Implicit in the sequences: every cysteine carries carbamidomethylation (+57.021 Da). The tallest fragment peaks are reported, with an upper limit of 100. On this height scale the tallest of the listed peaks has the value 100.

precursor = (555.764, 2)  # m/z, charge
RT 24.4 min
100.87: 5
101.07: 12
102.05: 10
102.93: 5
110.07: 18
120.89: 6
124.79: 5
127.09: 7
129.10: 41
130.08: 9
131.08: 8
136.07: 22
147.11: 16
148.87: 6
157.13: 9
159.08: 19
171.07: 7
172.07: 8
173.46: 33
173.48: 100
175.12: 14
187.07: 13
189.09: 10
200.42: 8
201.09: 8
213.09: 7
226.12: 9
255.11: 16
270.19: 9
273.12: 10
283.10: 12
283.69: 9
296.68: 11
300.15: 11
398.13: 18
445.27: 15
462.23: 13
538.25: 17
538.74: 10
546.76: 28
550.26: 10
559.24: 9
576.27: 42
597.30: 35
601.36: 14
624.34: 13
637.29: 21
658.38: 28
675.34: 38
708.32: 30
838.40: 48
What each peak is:
- imm(E), 102.05
- imm(Y), 136.07
- b2, 172.07
- y1, 175.12
- b3-H2O, 255.11
- b3, 273.12
- y4, 462.23
- parent-H2O²⁺, 546.76
- y5-NH3, 559.24
- y5, 576.27
- y6, 675.34
- y7, 838.40
Potential peptides:
- NGTYVNTEGR [very high]
Modifications: none; Theoretical neutral mass: 1109.5102 Da; Protein: NADH-ubiquinone oxidoreductase 75 kDa mitochondrial-like protein (ROHU_015528, A0A498NNW4); Protein positions: 529-538; Observed mass: 1109.513 Da; Order not shown by the fragments: N1-G2, T7-G9

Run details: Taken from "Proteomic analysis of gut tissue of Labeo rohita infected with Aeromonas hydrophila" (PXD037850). Sample: Labeo rohita. Sample details: material: intestine tissue; treatment: vehicle (PBS injection); time: 48 hours post infection. Cleavage enzyme: trypsin. Instrument used: Orbitrap Fusion. Fragmentation used: HCD.